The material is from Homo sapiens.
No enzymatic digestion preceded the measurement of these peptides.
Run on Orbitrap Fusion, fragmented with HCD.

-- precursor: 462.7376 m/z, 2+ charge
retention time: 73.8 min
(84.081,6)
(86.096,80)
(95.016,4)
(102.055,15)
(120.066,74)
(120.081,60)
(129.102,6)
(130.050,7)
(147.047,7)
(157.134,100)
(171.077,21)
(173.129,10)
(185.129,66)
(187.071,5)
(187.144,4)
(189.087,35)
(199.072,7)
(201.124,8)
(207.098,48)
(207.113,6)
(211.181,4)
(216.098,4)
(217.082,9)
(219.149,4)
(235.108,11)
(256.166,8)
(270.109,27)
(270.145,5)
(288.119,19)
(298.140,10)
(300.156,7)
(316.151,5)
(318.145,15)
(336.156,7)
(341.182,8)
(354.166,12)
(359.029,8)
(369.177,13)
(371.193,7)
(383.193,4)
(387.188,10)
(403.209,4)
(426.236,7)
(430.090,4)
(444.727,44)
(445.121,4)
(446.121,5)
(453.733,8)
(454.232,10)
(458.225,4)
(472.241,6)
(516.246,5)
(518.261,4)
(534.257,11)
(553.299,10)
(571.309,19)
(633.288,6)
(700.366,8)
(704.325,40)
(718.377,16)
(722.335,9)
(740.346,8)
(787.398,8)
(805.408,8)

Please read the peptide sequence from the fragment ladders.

The neutral mass calculated from the precursor m/z 462.7376 and charge 2+ is 923.461 Da.

Take water plus a proton (19.018) as the start and read the y series from the C-terminus:
y1 120.066: +101.048 = T
y2 207.098: +87.032 = S
y3 354.166: +147.068 = F
y(n) 740.346: +386.180 = a gap, not read here
From: last y ion; to: whole peptide (MH+); difference: 184.12 = a gap that may be A + L/I (this step gives no order)

Take a proton (1.007) as the start and read the b series from the N-terminus:
b2 185.129: +184.122 = a gap that may be A + L/I (this step gives no order)
b3 256.166: +71.037 = A
b4 371.193: +115.027 = D
b5 472.241: +101.048 = T
b6 571.309: +99.068 = V
b7 718.377: +147.068 = F
b8 805.408: +87.031 = S
The gap from the last b ion to the whole peptide (MH+, less water) is 101.05, which corresponds to T

Result: {184.122}ADTVFST, incomplete where a mass is shown.

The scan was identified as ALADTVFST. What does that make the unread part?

AL accounts for the 184.122 gap (calc. 184.121).
Total: 923.460 Da calculated, 923.461 Da from the precursor.

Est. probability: 0.99
Peak labels:
120.07	y1+
207.10	y2+
354.17	y3+
740.35	y7+
185.13	b2+
256.17	b3+
371.19	b4+
472.24	b5+
571.31	b6+
718.38	b7+
805.41	b8+
102.06	y1-H2O+
189.09	y2-H2O+
336.16	y3-H2O+
722.34	y7-H2O+
553.30	b6-H2O+
700.37	b7-H2O+
787.40	b8-H2O+
157.13	a2+
453.73	precursor-H2O++
173.13	int TV-CO
187.07	int AD
199.07	int DT-H2O
201.12	int TV
207.11	int FS-CO
217.08	int DT
235.11	int FS
270.11	int ADT-H2O
288.12	int ADT
298.14	int DTV-H2O
300.16	int LAD
316.15	int DTV
387.19	int ADTV
86.10	Imm-L/I
120.08	Imm-F